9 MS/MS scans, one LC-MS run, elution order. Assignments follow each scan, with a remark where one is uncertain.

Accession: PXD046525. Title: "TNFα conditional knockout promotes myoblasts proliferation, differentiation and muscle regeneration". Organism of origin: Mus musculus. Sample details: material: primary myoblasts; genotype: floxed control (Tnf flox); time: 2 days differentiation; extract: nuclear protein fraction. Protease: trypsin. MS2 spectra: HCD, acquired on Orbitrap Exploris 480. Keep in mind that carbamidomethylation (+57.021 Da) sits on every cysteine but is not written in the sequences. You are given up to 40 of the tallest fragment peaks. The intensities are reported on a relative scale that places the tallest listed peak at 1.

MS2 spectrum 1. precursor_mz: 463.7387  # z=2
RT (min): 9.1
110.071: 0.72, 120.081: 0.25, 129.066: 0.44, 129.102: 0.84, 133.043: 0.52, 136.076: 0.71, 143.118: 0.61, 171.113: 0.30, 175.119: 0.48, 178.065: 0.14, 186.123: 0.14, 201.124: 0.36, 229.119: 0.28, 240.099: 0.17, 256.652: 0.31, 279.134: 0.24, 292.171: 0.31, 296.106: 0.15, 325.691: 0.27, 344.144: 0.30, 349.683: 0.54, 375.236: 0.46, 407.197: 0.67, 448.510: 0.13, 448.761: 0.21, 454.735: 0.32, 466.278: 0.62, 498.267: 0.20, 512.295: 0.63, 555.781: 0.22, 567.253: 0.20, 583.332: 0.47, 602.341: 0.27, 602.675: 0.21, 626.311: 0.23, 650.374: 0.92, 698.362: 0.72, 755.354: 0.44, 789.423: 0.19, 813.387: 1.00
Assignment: LDDAHSLR - near certain, 99%
Formula: C38H63N13O14
Precursor mass error: +1.2 ppm
Matched intensity: 47%
Peak labels:
110.071: 0.72 (immonium H), 120.081: 0.25 (n/a), 129.066: 0.44 (n/a), 129.102: 0.84 (n/a), 133.043: 0.52 (n/a), 136.076: 0.71 (n/a), 143.118: 0.61 (n/a), 171.113: 0.30 (n/a), 175.119: 0.48 (y1), 178.065: 0.14 (n/a), 186.123: 0.14 (n/a), 201.124: 0.36 (a2), 229.119: 0.28 (b2), 240.099: 0.17 (n/a), 256.652: 0.31 (y4(2+)), 279.134: 0.24 (n/a), 292.171: 0.31 (y5(2+)), 296.106: 0.15 (n/a), 325.691: 0.27 (n/a), 344.144: 0.30 (b3), 349.683: 0.54 (y6(2+)), 375.236: 0.46 (y3), 407.197: 0.67 (y7(2+)), 448.510: 0.13 (n/a), 448.761: 0.21 (n/a), 454.735: 0.32 (precursor-H2O(2+)), 466.278: 0.62 (n/a), 498.267: 0.20 (n/a), 512.295: 0.63 (y4), 555.781: 0.22 (n/a), 567.253: 0.20 (n/a), 583.332: 0.47 (y5), 602.341: 0.27 (n/a), 602.675: 0.21 (n/a), 626.311: 0.23 (n/a), 650.374: 0.92 (n/a), 698.362: 0.72 (y6), 755.354: 0.44 (n/a), 789.423: 0.19 (n/a), 813.387: 1.00 (y7)

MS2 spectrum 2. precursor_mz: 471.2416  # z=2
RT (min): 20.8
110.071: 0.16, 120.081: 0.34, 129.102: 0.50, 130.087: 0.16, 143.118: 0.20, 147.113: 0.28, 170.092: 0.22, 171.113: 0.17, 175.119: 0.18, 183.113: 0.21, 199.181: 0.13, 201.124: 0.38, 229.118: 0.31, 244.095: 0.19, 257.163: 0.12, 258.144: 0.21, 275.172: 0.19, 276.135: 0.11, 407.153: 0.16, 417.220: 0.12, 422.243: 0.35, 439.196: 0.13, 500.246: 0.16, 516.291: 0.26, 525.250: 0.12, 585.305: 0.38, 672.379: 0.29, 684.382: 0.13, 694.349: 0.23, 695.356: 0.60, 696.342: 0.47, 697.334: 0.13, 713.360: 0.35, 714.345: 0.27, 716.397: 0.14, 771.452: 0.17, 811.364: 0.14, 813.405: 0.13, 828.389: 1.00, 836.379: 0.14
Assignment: LN[+0.9840]QYFQK - near certain, 99%
Formula: C44H64N10O13
Precursor mass error: +3.4 ppm
Matched intensity: 58%
Peak labels:
110.071: 0.16 (n/a), 120.081: 0.34 (immonium F), 129.102: 0.50 (y1-H2O), 130.087: 0.16 (y1-NH3), 143.118: 0.20 (n/a), 147.113: 0.28 (y1), 170.092: 0.22 (n/a), 171.113: 0.17 (n/a), 175.119: 0.18 (n/a), 183.113: 0.21 (n/a), 199.181: 0.13 (n/a), 201.124: 0.38 (a2), 229.118: 0.31 (b2), 244.095: 0.19 (internal N[+0.9840]Q), 257.163: 0.12 (y2-H2O), 258.144: 0.21 (y2-NH3), 275.172: 0.19 (y2), 276.135: 0.11 (internal FQ), 407.153: 0.16 (internal N[+0.9840]QY), 417.220: 0.12 (n/a), 422.243: 0.35 (y3), 439.196: 0.13 (internal QYF), 500.246: 0.16 (n/a), 516.291: 0.26 (n/a), 525.250: 0.12 (n/a), 585.305: 0.38 (y4), 672.379: 0.29 (n/a), 684.382: 0.13 (n/a), 694.349: 0.23 (n/a), 695.356: 0.60 (n/a), 696.342: 0.47 (y5-NH3), 697.334: 0.13 (n/a), 713.360: 0.35 (y5), 714.345: 0.27 (n/a), 716.397: 0.14 (n/a), 771.452: 0.17 (n/a), 811.364: 0.14 (y6-NH3), 813.405: 0.13 (n/a), 828.389: 1.00 (y6), 836.379: 0.14 (n/a)

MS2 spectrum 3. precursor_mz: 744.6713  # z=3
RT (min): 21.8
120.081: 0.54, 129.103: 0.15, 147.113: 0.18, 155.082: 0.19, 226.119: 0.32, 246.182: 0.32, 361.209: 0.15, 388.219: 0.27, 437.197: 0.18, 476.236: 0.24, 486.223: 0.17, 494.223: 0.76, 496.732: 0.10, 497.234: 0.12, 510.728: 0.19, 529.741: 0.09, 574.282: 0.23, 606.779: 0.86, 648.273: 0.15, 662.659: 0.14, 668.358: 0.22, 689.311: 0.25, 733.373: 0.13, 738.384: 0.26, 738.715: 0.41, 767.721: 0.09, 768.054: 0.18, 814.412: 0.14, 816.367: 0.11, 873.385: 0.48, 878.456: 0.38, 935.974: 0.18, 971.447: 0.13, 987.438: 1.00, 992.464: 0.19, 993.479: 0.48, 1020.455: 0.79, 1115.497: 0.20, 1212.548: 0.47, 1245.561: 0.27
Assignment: unknown

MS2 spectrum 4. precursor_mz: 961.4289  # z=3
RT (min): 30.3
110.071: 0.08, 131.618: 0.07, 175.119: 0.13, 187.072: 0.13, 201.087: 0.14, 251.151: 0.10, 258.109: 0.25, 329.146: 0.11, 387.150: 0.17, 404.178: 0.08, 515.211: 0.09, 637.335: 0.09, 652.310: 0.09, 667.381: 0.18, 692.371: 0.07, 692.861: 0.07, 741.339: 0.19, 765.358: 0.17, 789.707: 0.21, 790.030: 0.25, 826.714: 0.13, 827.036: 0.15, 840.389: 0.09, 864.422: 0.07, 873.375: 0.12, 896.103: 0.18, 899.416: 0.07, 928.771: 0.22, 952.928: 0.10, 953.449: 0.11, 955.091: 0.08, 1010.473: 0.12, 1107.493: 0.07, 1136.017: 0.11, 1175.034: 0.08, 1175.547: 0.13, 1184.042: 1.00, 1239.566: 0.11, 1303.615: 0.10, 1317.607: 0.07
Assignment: GEAEQPGGGGHGPAPQHTETLGFYESDR selected as M+1 - likely, 80%
Peak labels:
110.071: 0.08 (immonium H), 131.618: 0.07 (n/a), 175.119: 0.13 (y1), 187.072: 0.13 (b2), 201.087: 0.14 (internal EA), 251.151: 0.10 (n/a), 258.109: 0.25 (b3), 329.146: 0.11 (internal AEQ), 387.150: 0.17 (b4), 404.178: 0.08 (n/a), 515.211: 0.09 (b5), 637.335: 0.09 (n/a), 652.310: 0.09 (n/a), 667.381: 0.18 (n/a), 692.371: 0.07 (n/a), 692.861: 0.07 (n/a), 741.339: 0.19 (n/a), 765.358: 0.17 (n/a), 789.707: 0.21 (n/a), 790.030: 0.25 (n/a), 826.714: 0.13 (n/a), 827.036: 0.15 (n/a), 840.389: 0.09 (y14(2+)), 864.422: 0.07 (n/a), 873.375: 0.12 (y7), 896.103: 0.18 (n/a), 899.416: 0.07 (n/a), 928.771: 0.22 (n/a), 952.928: 0.10 (n/a), 953.449: 0.11 (n/a), 955.091: 0.08 (precursor-H2O(3+)), 1010.473: 0.12 (n/a), 1107.493: 0.07 (n/a), 1136.017: 0.11 (n/a), 1175.034: 0.08 (y23-H2O(2+)), 1175.547: 0.13 (n/a), 1184.042: 1.00 (y23(2+)), 1239.566: 0.11 (y24-NH3(2+)), 1303.615: 0.10 (n/a), 1317.607: 0.07 (y11)

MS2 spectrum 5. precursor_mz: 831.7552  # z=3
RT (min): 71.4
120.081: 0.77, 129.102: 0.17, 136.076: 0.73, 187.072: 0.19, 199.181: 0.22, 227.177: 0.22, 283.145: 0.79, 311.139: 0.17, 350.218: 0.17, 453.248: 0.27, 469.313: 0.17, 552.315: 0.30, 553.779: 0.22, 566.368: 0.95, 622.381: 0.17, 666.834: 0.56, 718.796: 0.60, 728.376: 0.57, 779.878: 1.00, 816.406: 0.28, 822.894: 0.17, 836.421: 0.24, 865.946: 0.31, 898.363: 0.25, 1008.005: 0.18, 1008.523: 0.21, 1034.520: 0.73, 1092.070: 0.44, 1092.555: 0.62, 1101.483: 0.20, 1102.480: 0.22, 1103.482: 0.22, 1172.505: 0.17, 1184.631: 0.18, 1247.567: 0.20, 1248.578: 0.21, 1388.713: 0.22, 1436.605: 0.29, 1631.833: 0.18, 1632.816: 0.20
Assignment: YFPAGNIVN[+0.9840]QGFFEENVPPPKK - very likely, 85%
Formula: C118H169N27O33
Precursor mass error: +2.5 ppm
Matched intensity: 53%
Peak labels:
120.081: 0.77 (immonium F), 129.102: 0.17 (y1-H2O), 136.076: 0.73 (immonium Y), 187.072: 0.19 (n/a), 199.181: 0.22 (n/a), 227.177: 0.22 (n/a), 283.145: 0.79 (a2), 311.139: 0.17 (b2), 350.218: 0.17 (n/a), 453.248: 0.27 (internal PAGNI), 469.313: 0.17 (y4), 552.315: 0.30 (internal PAGNIV), 553.779: 0.22 (n/a), 566.368: 0.95 (y5), 622.381: 0.17 (n/a), 666.834: 0.56 (n/a), 718.796: 0.60 (n/a), 728.376: 0.57 (y20(3+)), 779.878: 1.00 (n/a), 816.406: 0.28 (y14(2+)), 822.894: 0.17 (n/a), 836.421: 0.24 (n/a), 865.946: 0.31 (y15(2+)), 898.363: 0.25 (n/a), 1008.005: 0.18 (y18(2+)), 1008.523: 0.21 (n/a), 1034.520: 0.73 (y19-H2O(2+)), 1092.070: 0.44 (y20(2+)), 1092.555: 0.62 (n/a), 1101.483: 0.20 (n/a), 1102.480: 0.22 (n/a), 1103.482: 0.22 (n/a), 1172.505: 0.17 (n/a), 1184.631: 0.18 (y10), 1247.567: 0.20 (n/a), 1248.578: 0.21 (n/a), 1388.713: 0.22 (y12), 1436.605: 0.29 (n/a), 1631.833: 0.18 (y14), 1632.816: 0.20 (n/a)

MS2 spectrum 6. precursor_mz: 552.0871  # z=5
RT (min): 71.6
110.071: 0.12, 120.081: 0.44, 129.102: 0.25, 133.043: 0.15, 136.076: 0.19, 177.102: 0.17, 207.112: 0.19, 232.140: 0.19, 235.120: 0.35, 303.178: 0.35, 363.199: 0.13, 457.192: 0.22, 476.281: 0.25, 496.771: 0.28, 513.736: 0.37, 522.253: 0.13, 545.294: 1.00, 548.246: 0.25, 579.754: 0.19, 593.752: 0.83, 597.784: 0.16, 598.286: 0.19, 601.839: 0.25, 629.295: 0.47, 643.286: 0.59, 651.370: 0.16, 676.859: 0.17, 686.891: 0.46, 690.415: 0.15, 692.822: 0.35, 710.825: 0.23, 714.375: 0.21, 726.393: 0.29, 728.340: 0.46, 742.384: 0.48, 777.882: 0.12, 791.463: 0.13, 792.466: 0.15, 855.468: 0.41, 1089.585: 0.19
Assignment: KTCEEHQLCVVAVLPHILDT[-18.0106]GAAGR - toss-up, 60% / KTCEEHQLCVVAVLPHILD[-18.0106]TGAAGR - long shot, 30%
Peak labels under the best match:
110.071: 0.12 (immonium H), 120.081: 0.44 (n/a), 129.102: 0.25 (n/a), 133.043: 0.15 (immonium C(cam)), 136.076: 0.19 (n/a), 177.102: 0.17 (n/a), 207.112: 0.19 (n/a), 232.140: 0.19 (y2), 235.120: 0.35 (internal PH), 303.178: 0.35 (y3), 363.199: 0.13 (n/a), 457.192: 0.22 (b7(2+)), 476.281: 0.25 (n/a), 496.771: 0.28 (y10(2+)), 513.736: 0.37 (b8(2+)), 522.253: 0.13 (n/a), 545.294: 1.00 (y11(2+)), 548.246: 0.25 (n/a), 579.754: 0.19 (n/a), 593.752: 0.83 (b9(2+)), 597.784: 0.16 (n/a), 598.286: 0.19 (n/a), 601.839: 0.25 (y12(2+)), 629.295: 0.47 (y7), 643.286: 0.59 (b10(2+)), 651.370: 0.16 (y13(2+)), 676.859: 0.17 (n/a), 686.891: 0.46 (y14(2+)), 690.415: 0.15 (n/a), 692.822: 0.35 (b11(2+)), 710.825: 0.23 (n/a), 714.375: 0.21 (n/a), 726.393: 0.29 (n/a), 728.340: 0.46 (b12(2+)), 742.384: 0.48 (y8), 777.882: 0.12 (b13(2+)), 791.463: 0.13 (n/a), 792.466: 0.15 (n/a), 855.468: 0.41 (y9), 1089.585: 0.19 (y11)

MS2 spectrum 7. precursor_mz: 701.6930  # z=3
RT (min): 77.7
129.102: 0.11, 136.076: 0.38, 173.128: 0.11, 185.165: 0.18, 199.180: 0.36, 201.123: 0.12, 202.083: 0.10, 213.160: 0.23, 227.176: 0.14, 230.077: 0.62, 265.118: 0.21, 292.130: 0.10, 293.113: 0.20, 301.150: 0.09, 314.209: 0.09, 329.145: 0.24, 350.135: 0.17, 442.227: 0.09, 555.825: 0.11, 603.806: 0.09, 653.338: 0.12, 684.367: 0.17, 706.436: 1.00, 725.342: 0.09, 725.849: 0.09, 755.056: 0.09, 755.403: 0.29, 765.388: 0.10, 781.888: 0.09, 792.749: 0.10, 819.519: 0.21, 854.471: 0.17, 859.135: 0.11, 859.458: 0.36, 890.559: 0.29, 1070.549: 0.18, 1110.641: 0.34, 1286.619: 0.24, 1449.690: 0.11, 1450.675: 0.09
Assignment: NN[+0.9840]VLVLYSESEVAAESHLK - likely, 65% / N[+0.9840]NVLVLYSESEVAAESHLK - long shot, 35%
Peak labels under the best match:
129.102: 0.11 (y1-H2O), 136.076: 0.38 (immonium Y), 173.128: 0.11 (n/a), 185.165: 0.18 (n/a), 199.180: 0.36 (n/a), 201.123: 0.12 (n/a), 202.083: 0.10 (a2), 213.160: 0.23 (n/a), 227.176: 0.14 (n/a), 230.077: 0.62 (b2), 265.118: 0.21 (n/a), 292.130: 0.10 (n/a), 293.113: 0.20 (n/a), 301.150: 0.09 (a3), 314.209: 0.09 (n/a), 329.145: 0.24 (b3), 350.135: 0.17 (n/a), 442.227: 0.09 (b4), 555.825: 0.11 (n/a), 603.806: 0.09 (n/a), 653.338: 0.12 (n/a), 684.367: 0.17 (y6), 706.436: 1.00 (n/a), 725.342: 0.09 (y13(2+)), 725.849: 0.09 (y13(2+)+i), 755.056: 0.09 (n/a), 755.403: 0.29 (y7), 765.388: 0.10 (n/a), 781.888: 0.09 (y14(2+)), 792.749: 0.10 (n/a), 819.519: 0.21 (n/a), 854.471: 0.17 (y8), 859.135: 0.11 (n/a), 859.458: 0.36 (n/a), 890.559: 0.29 (n/a), 1070.549: 0.18 (y10), 1110.641: 0.34 (n/a), 1286.619: 0.24 (y12), 1449.690: 0.11 (y13), 1450.675: 0.09 (n/a)

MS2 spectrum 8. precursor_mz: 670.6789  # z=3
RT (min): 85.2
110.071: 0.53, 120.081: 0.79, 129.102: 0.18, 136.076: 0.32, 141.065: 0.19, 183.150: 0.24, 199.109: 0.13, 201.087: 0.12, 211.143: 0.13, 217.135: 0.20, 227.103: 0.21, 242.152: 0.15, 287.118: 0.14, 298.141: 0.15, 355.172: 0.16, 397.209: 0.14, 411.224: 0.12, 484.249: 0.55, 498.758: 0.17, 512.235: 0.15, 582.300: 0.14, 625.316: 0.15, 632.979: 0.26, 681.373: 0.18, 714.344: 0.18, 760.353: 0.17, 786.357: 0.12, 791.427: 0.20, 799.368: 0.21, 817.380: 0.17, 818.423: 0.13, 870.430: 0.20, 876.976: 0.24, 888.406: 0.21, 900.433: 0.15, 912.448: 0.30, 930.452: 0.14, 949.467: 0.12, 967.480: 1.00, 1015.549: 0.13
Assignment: LPEAVDFGTLPSLHFVHM - very likely, 90%
Formula: C94H140N22O25S
Precursor mass error: +3.4 ppm
Matched intensity: 66%
Peak labels:
110.071: 0.53 (immonium H), 120.081: 0.79 (immonium F), 129.102: 0.18 (n/a), 136.076: 0.32 (n/a), 141.065: 0.19 (n/a), 183.150: 0.24 (a2), 199.109: 0.13 (internal PE-CO), 201.087: 0.12 (internal EA), 211.143: 0.13 (b2), 217.135: 0.20 (n/a), 227.103: 0.21 (internal PE), 242.152: 0.15 (n/a), 287.118: 0.14 (y2), 298.141: 0.15 (internal PEA), 355.172: 0.16 (n/a), 397.209: 0.14 (internal PEAV), 411.224: 0.12 (b4), 484.249: 0.55 (y8(2+)), 498.758: 0.17 (n/a), 512.235: 0.15 (internal PEAVD), 582.300: 0.14 (y10-H2O(2+)), 625.316: 0.15 (b6), 632.979: 0.26 (y17(3+)), 681.373: 0.18 (internal PSLHFV), 714.344: 0.18 (n/a), 760.353: 0.17 (n/a), 786.357: 0.12 (n/a), 791.427: 0.20 (n/a), 799.368: 0.21 (n/a), 817.380: 0.17 (n/a), 818.423: 0.13 (n/a), 870.430: 0.20 (y7), 876.976: 0.24 (n/a), 888.406: 0.21 (n/a), 900.433: 0.15 (y16(2+)), 912.448: 0.30 (b9-H2O), 930.452: 0.14 (b9), 949.467: 0.12 (y8-H2O), 967.480: 1.00 (y8), 1015.549: 0.13 (n/a)

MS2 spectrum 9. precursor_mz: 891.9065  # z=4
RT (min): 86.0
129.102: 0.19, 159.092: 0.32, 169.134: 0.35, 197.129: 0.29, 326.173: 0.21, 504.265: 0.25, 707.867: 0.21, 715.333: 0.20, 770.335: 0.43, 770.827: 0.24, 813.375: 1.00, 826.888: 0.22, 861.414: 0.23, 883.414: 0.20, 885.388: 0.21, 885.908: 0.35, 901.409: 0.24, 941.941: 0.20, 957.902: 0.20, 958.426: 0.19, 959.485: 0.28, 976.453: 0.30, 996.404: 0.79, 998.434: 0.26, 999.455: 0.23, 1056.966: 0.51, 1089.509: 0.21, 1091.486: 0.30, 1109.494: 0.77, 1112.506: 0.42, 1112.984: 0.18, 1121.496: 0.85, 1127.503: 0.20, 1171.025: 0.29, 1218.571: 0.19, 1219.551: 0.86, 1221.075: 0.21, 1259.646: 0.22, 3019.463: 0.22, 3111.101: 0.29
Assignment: EPWDGKDGELPVEDDIDLSDVELDDLEKDEL + a sodium ion in place of a proton (+21.982 Da) (site open) - toss-up, 40%
Peak labels:
129.102: 0.19 (n/a), 159.092: 0.32 (immonium W), 169.134: 0.35 (internal PV-CO), 197.129: 0.29 (internal PV), 326.173: 0.21 (internal PVE), 504.265: 0.25 (y4), 707.867: 0.21 (n/a), 715.333: 0.20 (n/a), 770.335: 0.43 (n/a), 770.827: 0.24 (n/a), 813.375: 1.00 (n/a), 826.888: 0.22 (n/a), 861.414: 0.23 (y7), 883.414: 0.20 (n/a), 885.388: 0.21 (n/a), 885.908: 0.35 (n/a), 901.409: 0.24 (n/a), 941.941: 0.20 (y16(2+)), 957.902: 0.20 (b17-H2O(2+)), 958.426: 0.19 (y8-H2O), 959.485: 0.28 (n/a), 976.453: 0.30 (y8), 996.404: 0.79 (b9-H2O), 998.434: 0.26 (n/a), 999.455: 0.23 (y17(2+)), 1056.966: 0.51 (y18(2+)), 1089.509: 0.21 (n/a), 1091.486: 0.30 (n/a), 1109.494: 0.77 (b10-H2O), 1112.506: 0.42 (n/a), 1112.984: 0.18 (y19-NH3(2+)), 1121.496: 0.85 (y19(2+)), 1127.503: 0.20 (b10), 1171.025: 0.29 (y20(2+)), 1218.571: 0.19 (y10), 1219.551: 0.86 (y21(2+)), 1221.075: 0.21 (n/a), 1259.646: 0.22 (n/a), 3019.463: 0.22 (n/a), 3111.101: 0.29 (n/a)